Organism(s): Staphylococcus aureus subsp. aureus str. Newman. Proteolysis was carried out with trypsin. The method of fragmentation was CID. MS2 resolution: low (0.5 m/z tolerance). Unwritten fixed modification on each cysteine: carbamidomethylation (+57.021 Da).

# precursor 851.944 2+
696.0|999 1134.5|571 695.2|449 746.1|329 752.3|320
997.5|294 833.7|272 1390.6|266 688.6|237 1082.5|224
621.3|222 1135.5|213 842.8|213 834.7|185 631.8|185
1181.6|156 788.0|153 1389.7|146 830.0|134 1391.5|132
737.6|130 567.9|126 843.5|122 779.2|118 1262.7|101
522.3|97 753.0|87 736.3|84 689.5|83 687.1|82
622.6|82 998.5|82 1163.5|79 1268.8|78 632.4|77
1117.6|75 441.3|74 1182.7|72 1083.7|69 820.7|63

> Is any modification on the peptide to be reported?
No.

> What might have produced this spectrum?
LVLDKHFNDVSSSNK - firm, 99%

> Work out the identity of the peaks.
441.3	b(4)
522.3	y(5)
567.9	y(10)++
621.3	y(6)
631.8	y(11)++
688.6	b(6)-H2O
689.5	b(6)-H2O iso1
736.3	y(7)
746.1	y(13)++
842.8	precursor-H2O++
997.5	y(9)
998.5	y(9) iso1
1082.5	b(9)
1083.7	b(9) iso1
1117.6	y(10)-NH3
1134.5	y(10)
1135.5	y(10) iso1
1181.6	b(10)
1182.7	b(10) iso1
1262.7	y(11)
1268.8	b(11)

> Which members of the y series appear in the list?
y5, y6, y7, y9, y10, y11 and y13.